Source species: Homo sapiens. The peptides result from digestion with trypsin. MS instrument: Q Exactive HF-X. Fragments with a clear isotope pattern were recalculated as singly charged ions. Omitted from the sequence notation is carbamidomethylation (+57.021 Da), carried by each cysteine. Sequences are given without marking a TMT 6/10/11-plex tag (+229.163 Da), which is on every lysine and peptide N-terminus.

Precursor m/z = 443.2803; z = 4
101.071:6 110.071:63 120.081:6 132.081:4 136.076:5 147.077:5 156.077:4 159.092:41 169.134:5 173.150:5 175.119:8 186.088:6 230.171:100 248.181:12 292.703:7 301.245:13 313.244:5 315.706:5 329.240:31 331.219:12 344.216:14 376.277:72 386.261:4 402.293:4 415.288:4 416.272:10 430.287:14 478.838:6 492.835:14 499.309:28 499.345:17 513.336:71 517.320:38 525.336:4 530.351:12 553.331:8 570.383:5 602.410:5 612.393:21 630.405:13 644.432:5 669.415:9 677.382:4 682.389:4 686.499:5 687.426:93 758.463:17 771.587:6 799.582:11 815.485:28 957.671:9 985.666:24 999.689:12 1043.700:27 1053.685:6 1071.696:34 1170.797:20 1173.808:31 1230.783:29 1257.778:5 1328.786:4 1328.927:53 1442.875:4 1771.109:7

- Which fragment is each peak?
  376.28 [y1], 513.34 [y2], 1328.79 [y8], 329.24 [b1], 499.35 [b3], 570.38 [b4], 492.84 [b6^2], 1071.70 [b7], 1257.78 [b8], 682.39 [y3-NH3], 1053.69 [b7-H2O], 301.25 [a1], 1043.70 [a7], 186.09 [int GAG], 110.07 [imm. H], 159.09 [imm. W], 230.17 [intact tag]

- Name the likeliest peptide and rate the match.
  * VIGAGKSWHK, 0.99

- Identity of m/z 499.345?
  The m/z 499.345 peak is b3, meaning the first 3 residues (VIG), charge 1+.

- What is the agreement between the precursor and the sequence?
  Computed m/z 443.2803, giving 0.0 ppm error.

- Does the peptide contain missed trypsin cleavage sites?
  Yes: after K6 (1 in all).

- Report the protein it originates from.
  Cysteine and glycine-rich protein 1 (CSRP1, P21291), residues 132 to 141.